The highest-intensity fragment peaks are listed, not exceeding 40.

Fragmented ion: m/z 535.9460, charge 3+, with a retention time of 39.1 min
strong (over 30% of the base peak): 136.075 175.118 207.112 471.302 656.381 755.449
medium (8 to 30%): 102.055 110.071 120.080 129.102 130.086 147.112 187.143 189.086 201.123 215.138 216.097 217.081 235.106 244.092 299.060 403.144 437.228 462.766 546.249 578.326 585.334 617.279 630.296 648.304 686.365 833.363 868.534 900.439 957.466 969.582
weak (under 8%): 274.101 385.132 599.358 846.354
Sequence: AYTDGETLVGQPAKR [99%]
Molecular formula: C69H112N20O24; Calculated mass: 1604.8158 Da; Error: +0.2 ppm; Intensity explained: 70%; Backbone bonds with an ion: 9 of 14; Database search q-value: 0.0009; Source protein: Chaperone protein DnaK (dnaK, O34241); Taxon: Vibrio cholerae; Residues whose order the peaks leave open: A1-Y2, T3-D4, G5-E6, P12-K14
Peak identities: 136.075: imm. Y; 656.381: y6; 207.112: a2; 755.449: y7; 471.302: y4; 175.118: y1; 235.106: b2; 868.534: y8; 969.582: y9; 217.081: int. TD; 578.326: y11(2+); 187.143: int. TL-28; 215.138: int. TL; 102.055: imm. E; 833.363: b8-18; 403.144: int. TDGE; 686.365: y13(2+); 189.086: int. TD-28; 599.358: y5; 274.101: int. TDG

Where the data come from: Derived from Vibrio cholerae O1 biovar El Tor str. N16961. Recorded for this sample: material: cell lysate immunoprecipitate; genotype: wild type with SPA-tagged vcdP over-expression plasmid; treatment: anti-FLAG pull-down; medium: LB; time: mid-log phase. The digestion used trypsin. Spectra were recorded on Q Exactive Plus using HCD fragmentation.